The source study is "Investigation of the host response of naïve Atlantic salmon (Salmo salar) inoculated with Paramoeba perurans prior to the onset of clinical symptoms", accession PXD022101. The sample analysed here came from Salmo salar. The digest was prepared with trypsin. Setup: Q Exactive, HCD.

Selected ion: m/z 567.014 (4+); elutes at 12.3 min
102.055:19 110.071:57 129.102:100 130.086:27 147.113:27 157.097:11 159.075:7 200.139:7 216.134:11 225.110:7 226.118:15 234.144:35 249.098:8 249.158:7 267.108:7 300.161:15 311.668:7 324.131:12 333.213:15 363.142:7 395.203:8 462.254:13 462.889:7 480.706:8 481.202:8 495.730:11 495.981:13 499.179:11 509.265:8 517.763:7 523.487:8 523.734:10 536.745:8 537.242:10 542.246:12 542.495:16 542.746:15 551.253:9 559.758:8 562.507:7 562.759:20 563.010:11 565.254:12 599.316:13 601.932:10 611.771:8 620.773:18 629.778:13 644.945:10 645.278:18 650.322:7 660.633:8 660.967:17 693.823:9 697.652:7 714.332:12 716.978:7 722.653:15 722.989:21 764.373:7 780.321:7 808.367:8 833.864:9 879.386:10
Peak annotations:
147.113	y1 +K
234.144	y2 +S
333.213	y3 +V
462.254	y4 +E
599.316	y5 +H
300.161	y5^2+
714.332	y6 +D
536.745	y9^2+ +TEQ
565.254	y10^2+ +G
629.778	y11^2+ +E
693.823	y12^2+ +K
462.889	y12^3+
808.367	y14^2+ +ND
660.633	y17^3+ +HNI
722.653	y19^3+ +GE
542.246	y19^4+
157.097	b2 +VG
537.242	b5 +EHN
650.322	b6 +I
764.373	b7 +N
879.386	b8 +D
833.864	b15^2+
601.932	b16^3+ +H
644.945	b17^3+ +E
130.086	y1-NH3
216.134	y2-H2O
620.773	y11-H2O^2+
495.730	b9-NH3^2+
559.758	b10-H2O^2+
129.102	a2
562.507	p-H2O^4+
562.759	p-NH3^4+
159.075	internal GT
249.098	internal EH-H2O
267.108	internal EH
324.131	internal GEH
481.202	internal DHEV
102.055	E immonium
110.071	H immonium
542.495	y19^4+ isotope
542.746	y19^4+ 2nd isotope
563.010	p-NH3^4+ isotope
645.278	b17^3+ isotope
660.967	y17^3+ isotope
722.989	y19^3+ isotope
Sequences that fit:
* VGEHNINDKEGTEQDHEVSK - 0.99
Mods: none
Formula: C92H145N29O38
Monoisotopic mass: 2264.0305 Da
Share of listed intensity explained: 82%
Bond coverage: 16 of 19
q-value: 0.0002
Observed mass: 2264.027 Da
Order not shown by the fragments: H4-N5, T12-Q14